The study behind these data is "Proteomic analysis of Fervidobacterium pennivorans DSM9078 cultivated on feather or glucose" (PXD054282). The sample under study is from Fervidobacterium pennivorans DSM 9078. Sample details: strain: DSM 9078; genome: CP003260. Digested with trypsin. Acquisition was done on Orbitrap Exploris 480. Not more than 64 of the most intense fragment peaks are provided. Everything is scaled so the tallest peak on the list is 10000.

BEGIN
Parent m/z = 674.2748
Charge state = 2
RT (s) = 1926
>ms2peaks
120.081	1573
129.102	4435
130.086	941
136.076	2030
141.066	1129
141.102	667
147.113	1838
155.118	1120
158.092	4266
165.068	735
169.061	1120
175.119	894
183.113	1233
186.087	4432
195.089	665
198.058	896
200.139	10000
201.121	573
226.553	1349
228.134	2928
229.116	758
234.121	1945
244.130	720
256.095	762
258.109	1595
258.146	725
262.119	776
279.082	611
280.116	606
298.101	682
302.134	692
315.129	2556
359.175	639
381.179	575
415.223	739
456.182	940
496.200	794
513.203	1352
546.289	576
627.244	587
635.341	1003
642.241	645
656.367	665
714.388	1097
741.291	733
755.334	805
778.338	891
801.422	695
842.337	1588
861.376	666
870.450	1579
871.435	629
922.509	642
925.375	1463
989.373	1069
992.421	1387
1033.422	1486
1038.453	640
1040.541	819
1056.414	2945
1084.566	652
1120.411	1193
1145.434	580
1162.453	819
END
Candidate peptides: {"NIMM(ox)TNMDM(ox)SK": "very strong"}
Modified residues: oxidation on M4 and oxidation on M9; Mass error: +0.9 ppm; Protein match: Flagellin (Ferpe_1849, H9UEF6); Position in protein: 15-25; Species: Fervidobacterium pennivorans; Precursor neutral mass: 1346.535 Da; Residues whose order the peaks leave open: N1-I2, M7-D8, M9-S10
Peaks accounted for:
147.11  y1
381.18  y3
627.24  y5
741.29  y6
842.34  y7
989.37  y8
1120.41  y9
228.13  b2
359.18  b3
129.10  y1-H2O
130.09  y1-NH3
778.34  y7-CH4SO
925.38  y8-CH4SO
1056.41  y9-CH4SO
200.14  a2